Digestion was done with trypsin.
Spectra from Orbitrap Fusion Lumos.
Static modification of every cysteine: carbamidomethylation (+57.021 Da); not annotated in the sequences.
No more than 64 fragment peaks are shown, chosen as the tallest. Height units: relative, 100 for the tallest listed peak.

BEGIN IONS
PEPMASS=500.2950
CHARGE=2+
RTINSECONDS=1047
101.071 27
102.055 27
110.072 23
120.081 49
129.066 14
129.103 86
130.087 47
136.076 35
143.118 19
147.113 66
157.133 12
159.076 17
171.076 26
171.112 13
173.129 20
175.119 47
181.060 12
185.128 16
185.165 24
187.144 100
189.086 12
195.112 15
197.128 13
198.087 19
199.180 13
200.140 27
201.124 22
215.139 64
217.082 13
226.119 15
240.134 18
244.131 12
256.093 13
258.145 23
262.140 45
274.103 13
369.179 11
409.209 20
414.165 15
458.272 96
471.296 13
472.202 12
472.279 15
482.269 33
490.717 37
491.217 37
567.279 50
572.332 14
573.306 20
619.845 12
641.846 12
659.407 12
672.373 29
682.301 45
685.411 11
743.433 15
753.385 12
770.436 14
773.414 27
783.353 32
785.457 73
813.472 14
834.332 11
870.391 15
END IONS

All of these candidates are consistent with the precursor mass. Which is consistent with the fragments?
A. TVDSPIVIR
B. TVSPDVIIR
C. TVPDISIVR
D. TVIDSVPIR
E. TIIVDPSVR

E fits best. The matched b and y ions number 2 for A, 2 for B, 2 for C, 2 for D and 6 for E.

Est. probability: 99%
What each peak is: 175.12 -> y1 | 458.27 -> y4 | 573.31 -> y5 | 672.37 -> y6 | 785.46 -> y7 | 215.14 -> b2 | 197.13 -> b2-H2O | 187.14 -> a2